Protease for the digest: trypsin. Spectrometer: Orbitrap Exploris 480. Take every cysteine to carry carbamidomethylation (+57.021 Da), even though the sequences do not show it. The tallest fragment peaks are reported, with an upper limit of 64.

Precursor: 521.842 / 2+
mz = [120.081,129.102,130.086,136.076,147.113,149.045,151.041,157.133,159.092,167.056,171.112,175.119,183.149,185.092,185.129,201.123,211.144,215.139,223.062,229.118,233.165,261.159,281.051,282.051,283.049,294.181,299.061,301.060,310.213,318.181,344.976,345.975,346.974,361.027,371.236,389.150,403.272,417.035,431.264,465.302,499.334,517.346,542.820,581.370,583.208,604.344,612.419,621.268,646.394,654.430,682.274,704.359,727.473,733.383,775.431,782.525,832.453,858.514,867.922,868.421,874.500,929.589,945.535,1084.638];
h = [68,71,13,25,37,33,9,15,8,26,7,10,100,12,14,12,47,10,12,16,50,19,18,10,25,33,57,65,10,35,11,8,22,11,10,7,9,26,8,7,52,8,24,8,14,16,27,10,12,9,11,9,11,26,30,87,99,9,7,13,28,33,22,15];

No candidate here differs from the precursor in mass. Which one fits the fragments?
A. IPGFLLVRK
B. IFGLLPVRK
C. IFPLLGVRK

Candidate B.

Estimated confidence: 99%
Annotated peaks: 120.081 = imm. F; 129.102 = y1-H2O; 130.086 = y1-NH3; 147.113 = y1; 233.165 = a2; 261.159 = b2; 310.213 = internal-LPV; 318.181 = b3; 403.272 = a4; 431.264 = b4; 465.302 = y8++; 499.334 = y4; 612.419 = y5; 782.525 = y7; 929.589 = y8